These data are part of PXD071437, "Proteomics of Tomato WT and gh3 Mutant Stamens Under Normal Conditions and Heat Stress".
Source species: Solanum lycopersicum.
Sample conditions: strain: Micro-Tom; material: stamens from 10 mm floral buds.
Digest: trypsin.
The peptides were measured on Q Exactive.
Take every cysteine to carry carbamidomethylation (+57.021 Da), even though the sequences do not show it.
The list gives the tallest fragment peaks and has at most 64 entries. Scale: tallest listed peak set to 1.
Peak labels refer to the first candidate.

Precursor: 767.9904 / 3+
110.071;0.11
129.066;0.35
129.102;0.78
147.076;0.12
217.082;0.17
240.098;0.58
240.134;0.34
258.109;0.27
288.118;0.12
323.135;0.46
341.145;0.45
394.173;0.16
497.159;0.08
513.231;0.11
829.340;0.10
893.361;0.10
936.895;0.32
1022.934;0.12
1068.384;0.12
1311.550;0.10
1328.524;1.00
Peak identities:
513.231 y4
829.340 y7 +NSD
1328.524 y12
936.895 y17²⁺
1022.934 y19²⁺ +TA
258.109 b2 +EQ
240.098 b2-H2O
341.145 b3-H2O
217.082 int. SE
288.118 int. ASE
110.071 imm. H
Suggested sequence: EQTASEAEKPSADENSDHDEL
Confidence in the match: probable
Modifications: none
Formula: C91H140N26O44
Calculated mass: 2300.9517 Da
Backbone bonds with an ion: 5 of 20
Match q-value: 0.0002
Source protein: Heat shock 70 kDa protein 17 (A0A3Q7I6P6)
Protein positions: 891-911
Protein's organism: Solanum lycopersicum
Neutral mass: 2300.949 Da
Residues the ladder does not order: E1-Q2, T3-A4, S5-K9, P10-E14, N15-D17, H18-L21